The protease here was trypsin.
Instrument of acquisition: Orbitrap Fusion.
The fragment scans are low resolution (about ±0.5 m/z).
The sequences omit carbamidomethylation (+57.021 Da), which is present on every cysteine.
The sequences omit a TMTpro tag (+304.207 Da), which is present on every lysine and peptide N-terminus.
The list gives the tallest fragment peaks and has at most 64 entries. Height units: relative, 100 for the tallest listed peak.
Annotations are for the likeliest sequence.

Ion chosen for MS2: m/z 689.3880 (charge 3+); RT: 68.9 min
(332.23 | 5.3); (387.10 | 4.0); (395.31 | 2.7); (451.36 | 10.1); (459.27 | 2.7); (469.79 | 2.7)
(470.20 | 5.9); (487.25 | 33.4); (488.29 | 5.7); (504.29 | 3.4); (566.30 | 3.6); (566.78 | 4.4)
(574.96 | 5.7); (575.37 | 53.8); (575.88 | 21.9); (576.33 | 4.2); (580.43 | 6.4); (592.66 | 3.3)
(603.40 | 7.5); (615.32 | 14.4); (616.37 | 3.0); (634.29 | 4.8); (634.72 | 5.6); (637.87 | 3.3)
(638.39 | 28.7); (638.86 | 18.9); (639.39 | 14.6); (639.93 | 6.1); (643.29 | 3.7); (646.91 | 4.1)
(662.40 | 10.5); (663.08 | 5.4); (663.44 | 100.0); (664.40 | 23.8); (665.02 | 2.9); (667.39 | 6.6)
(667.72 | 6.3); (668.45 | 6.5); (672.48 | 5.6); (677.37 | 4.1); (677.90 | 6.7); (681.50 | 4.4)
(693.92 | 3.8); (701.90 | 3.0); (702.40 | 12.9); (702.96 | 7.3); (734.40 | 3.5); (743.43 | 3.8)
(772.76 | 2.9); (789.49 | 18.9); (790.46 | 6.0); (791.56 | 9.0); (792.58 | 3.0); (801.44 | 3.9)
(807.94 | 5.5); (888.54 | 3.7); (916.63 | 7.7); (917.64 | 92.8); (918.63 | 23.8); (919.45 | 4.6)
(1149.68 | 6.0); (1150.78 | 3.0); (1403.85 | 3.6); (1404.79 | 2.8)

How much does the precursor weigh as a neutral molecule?
Evaluating 3 × (m/z − 1.00728) gives 2065.142 Da.

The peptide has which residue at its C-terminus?
That is lysine (K).

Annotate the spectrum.
y1 +K at 451.36, y3 +PD at 663.44, y3²⁺ at 332.23, y4 +Q at 791.56, y5²⁺ +F at 469.79, y7 +PN at 1149.68, b2 +AQ at 504.29, b3 +V at 603.40, b5 +SV at 789.49, b6 +Q at 917.64, b6²⁺ at 459.27, b9²⁺ +PNF at 638.39, b10 +Q at 1403.85, b10²⁺ at 702.40, b2-NH3 at 487.25, b4-H2O at 672.48, a4 at 662.40, a3 or y7²⁺ at 575.37, b2-NH3 isotope at 488.29, y3 isotope at 664.40, b5 isotope at 790.46, y4 isotope at 792.58, b6 isotope at 918.63, y7 isotope at 1150.78, b10 isotope at 1404.79

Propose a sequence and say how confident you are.
* AQVSVQPNFQPDK (confidence 99%)

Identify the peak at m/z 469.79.
mz=469.79; ion=y5²⁺; description=the last 5 residues (FQPDK), charge 2+

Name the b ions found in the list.
b2, b3, b5, b6, b9 and b10.